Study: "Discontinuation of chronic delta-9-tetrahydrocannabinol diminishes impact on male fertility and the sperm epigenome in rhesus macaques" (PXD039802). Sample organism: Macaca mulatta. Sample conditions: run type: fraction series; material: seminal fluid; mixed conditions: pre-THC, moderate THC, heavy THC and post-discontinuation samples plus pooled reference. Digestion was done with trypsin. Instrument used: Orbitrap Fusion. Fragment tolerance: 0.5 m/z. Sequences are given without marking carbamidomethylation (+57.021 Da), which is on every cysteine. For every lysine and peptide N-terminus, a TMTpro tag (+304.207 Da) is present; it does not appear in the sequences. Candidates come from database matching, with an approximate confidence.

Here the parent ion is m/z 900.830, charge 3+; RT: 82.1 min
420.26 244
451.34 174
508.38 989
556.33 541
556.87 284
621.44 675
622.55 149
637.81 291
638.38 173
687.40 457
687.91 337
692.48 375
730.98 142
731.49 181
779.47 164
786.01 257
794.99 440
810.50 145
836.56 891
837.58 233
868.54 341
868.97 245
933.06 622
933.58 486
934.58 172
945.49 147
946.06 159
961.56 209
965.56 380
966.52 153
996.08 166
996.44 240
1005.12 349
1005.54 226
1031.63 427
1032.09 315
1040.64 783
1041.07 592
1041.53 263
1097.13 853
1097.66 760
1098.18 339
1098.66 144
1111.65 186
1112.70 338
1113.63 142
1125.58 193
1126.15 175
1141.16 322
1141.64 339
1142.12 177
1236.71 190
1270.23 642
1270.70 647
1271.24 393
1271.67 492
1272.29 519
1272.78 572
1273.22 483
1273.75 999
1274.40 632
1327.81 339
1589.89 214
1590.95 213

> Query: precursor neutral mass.
The value is 2699.468 Da, the product of (m/z − 1.00728) and 3.

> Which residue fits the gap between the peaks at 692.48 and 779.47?
The gap is 86.99, which matches serine (S), residue mass 87.03.

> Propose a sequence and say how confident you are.
1. DSGKDYVSQFEGSALGK (firm)

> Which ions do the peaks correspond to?
420.26,b1
451.34,y1
508.38,y2
556.33,b5++
556.87,y8++
621.44,y3
622.55,y3 13C
637.81,b6++
687.40,b7++
692.48,y4
730.98,b8++
779.47,y5
786.01,b9-H2O++
794.99,b9++
836.56,y6
837.58,y6 13C
868.54,b10++
933.06,b11++
961.56,b12++
965.56,y7
966.52,y7 13C
996.08,b13-H2O++
1005.12,b13++
1040.64,b14++
1097.13,b15++
1097.66,y15++
1111.65,b5
1112.70,y8
1113.63,y8 13C
1125.58,b16++
1141.16,y16++
1327.81,y10
1589.89,y12
1590.95,y12 13C